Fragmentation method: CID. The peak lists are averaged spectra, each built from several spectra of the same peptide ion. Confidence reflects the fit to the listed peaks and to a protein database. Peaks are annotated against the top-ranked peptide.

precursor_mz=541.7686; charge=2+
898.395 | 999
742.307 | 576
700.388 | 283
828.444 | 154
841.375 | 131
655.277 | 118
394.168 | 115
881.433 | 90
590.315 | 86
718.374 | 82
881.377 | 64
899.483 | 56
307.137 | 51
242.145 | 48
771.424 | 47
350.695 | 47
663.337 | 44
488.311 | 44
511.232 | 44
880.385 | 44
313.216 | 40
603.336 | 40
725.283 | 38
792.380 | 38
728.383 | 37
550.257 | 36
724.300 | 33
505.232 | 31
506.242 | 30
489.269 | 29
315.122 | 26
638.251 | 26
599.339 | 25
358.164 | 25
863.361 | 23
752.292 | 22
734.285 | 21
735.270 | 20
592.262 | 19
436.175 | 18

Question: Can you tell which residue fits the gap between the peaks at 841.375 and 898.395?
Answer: Observed 57.020, residue mass 57.021, matched to glycine (G).

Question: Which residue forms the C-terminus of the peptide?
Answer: The residue is lysine (K).

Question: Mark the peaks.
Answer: {"y(2) +C[Carbamidomethyl]K": 307.14, "y(3) +S": 394.17, "y(5) +NF": 655.28, "y(6) +S": 742.31, "y(7) +V": 841.38, "y(8) +G": 898.40, "y(9)^2 +I": 506.24, "b(3) +AIG": 242.15, "y(5)-NH3": 638.25, "y(6)-H2O": 724.30, "y(6)-NH3": 725.28, "y(8)-H2O": 880.39, "internal GVSN": 358.16, "internal SNFS": 436.18}

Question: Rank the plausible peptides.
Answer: AIGVSNFSC[Carbamidomethyl]K (0.99)

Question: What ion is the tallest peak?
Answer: m/z 898.395 is assigned as y(8), that is, the last 8 residues (GVSNFSCK), charge 1+.

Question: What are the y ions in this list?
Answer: y2, y3, y5, y6, y7, y8 and y9.

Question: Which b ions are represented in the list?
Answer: b3.